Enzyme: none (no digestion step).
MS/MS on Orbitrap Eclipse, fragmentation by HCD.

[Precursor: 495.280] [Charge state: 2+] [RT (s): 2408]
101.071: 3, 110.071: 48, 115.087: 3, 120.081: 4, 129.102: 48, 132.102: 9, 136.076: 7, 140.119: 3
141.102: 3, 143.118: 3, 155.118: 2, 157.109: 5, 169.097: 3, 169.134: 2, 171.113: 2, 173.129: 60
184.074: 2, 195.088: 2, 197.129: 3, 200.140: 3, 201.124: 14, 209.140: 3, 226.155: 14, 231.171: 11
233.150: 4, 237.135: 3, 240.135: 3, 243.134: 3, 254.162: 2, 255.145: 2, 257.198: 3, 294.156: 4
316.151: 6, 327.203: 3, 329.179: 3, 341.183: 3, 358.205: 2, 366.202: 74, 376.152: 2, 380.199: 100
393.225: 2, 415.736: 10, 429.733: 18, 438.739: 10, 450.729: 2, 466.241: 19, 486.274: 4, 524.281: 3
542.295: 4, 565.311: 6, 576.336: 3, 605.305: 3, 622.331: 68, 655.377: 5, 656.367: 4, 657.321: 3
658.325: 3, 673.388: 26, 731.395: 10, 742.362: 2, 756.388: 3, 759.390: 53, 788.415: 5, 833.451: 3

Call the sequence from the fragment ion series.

Given a precursor m/z of 495.280 and a charge of 2+, the neutral mass equals 988.545 Da.

y ions, from the C-terminus, starting at water plus a proton (19.018):
y1 132.102: +113.084 = L/I
y2 231.171: +99.069 = V
y? 833.451: +602.280 = an open gap
From the last y ion to the intact peptide (MH+): 156.10 = R

From a start of one proton (1.007), the b ions read from the N-terminal end:
b2 254.162: +253.155 = a mass that would fit P + R
b4 466.241: +212.079 = a mass that would fit D + P
b5 565.311: +99.070 = V
b6 622.331: +57.020 = G
b7 759.390: +137.059 = H
From the final b ion to the whole peptide (MH+ minus water): 212.15 = a mass that would fit L/I + V

Across the two ladders, b 254.162 to the complement of y 833.451: 97.05 = P

These singly charged ions give only part of the sequence: RP[212.079 Da]VGHVL. Each L may be isoleucine.

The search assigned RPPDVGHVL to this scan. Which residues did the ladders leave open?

The gap of 212.079 is PD, calculated 212.080.
Calculated mass 988.545 Da; observed 988.545 Da.

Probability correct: 99%
Marked peaks:
b7^2+: 380.199
b6: 622.331
b7: 759.390
immonium H: 110.071
b4: 466.241
b8^2+: 429.733
y2: 231.171
a7: 731.395
y1: 132.102
b5: 565.311
int VGH: 294.156
precursor-18^2+: 486.274
y8: 833.451
b2-17: 237.135
b6-17: 605.305
int GH: 195.088
b7-17: 742.362
int VGHV: 393.225
b2: 254.162